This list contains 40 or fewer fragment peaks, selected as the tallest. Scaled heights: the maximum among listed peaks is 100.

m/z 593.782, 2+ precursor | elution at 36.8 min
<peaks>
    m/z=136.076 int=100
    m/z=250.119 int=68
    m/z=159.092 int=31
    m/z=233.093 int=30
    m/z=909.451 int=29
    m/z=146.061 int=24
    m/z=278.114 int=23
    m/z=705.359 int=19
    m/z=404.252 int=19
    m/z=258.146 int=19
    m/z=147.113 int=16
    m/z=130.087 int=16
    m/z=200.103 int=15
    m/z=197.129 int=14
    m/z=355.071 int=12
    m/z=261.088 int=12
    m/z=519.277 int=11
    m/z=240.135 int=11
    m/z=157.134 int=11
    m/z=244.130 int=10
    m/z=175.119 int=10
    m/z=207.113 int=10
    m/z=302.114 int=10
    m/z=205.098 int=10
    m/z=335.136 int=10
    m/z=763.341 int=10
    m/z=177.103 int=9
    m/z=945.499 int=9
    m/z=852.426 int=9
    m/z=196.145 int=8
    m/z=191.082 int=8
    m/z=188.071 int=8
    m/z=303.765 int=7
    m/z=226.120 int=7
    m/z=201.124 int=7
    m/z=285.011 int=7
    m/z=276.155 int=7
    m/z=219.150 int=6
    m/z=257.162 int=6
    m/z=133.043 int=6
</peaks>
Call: NYGFWDKEK
Posterior probability: 0.99
Modifications: none; Monoisotopic mass: 1185.5455 Da; Bond coverage: 7 of 8; Source protein: Hyaluronan and proteoglycan link protein 1 (HAPLN1, Q28381); Species: Equus caballus; Measured neutral mass: 1185.549 Da
Interpreted peaks: {"147.113": "y1", "276.155": "y2", "404.252": "y3", "519.277": "y4", "705.359": "y5", "852.426": "y6", "909.451": "y7", "278.114": "b2", "335.136": "b3", "130.087": "y1-NH3", "258.146": "y2-H2O", "261.088": "b2-NH3", "250.119": "a2", "177.103": "internal GF-CO", "205.098": "internal GF", "244.130": "internal DK", "302.114": "internal WD", "136.076": "imm Y", "159.092": "imm W"}

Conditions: The sample analysed here came from Equus caballus. The sample: material: dental pulp of cheek tooth; extract: guanidine hydrochloride extract. Protease: trypsin. Mass spectrometer used: Q Exactive HF.